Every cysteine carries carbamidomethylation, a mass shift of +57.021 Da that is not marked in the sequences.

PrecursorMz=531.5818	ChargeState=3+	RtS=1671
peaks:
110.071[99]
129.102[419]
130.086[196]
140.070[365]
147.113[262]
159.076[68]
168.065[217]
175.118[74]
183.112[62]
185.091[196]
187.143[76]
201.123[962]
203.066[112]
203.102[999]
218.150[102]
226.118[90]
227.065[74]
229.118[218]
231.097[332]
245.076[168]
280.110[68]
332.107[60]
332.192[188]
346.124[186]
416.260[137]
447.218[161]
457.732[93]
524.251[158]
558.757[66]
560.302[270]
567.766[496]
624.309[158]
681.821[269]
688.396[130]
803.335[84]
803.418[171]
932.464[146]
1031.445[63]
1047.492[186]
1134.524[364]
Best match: TEDLSDEDKLDNAK (prob. 99%)
PTMs: none; Theoretical neutral mass: 1591.7213 Da; Precursor error: +1.4 ppm; Explained intensity: 81%; Cleavages seen: 12 of 13; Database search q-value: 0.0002; Source protein: Plastin-3 (LOC115568982, A0A671WPF7); Position in protein: 556-569; Protein's organism: Sparus aurata; Residues the ladder does not order: T1-E2
Labelled peaks: a2+ = 203.102, y2-NH3+ = 201.123, y10++ = 567.766, y1-H2O+ = 129.102, y10+ = 1134.524, b2+ = 231.097, y5+ = 560.302, y12++ = 681.821, y1+ = 147.113, internal DL = 229.118, y1-NH3+ = 130.086, y3+ = 332.192, b3+ = 346.124, y9+ = 1047.492, y7+ = 803.418, internal ED = 245.076, y4+ = 447.218, y11++ = 624.309, y9++ = 524.251, y8+ = 932.464, y6+ = 688.396, internal SD = 203.066, y2+ = 218.150, y8-H2O++ = 457.732, internal ED-H2O = 227.065, y10-H2O++ = 558.757, internal SDE = 332.107

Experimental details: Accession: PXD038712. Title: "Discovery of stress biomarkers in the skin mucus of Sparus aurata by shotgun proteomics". The biological material was derived from Sparus aurata. Sample details: material: skin mucus; treatment: hypoxia. Enzyme used for proteolysis: trypsin. MS used: Q Exactive.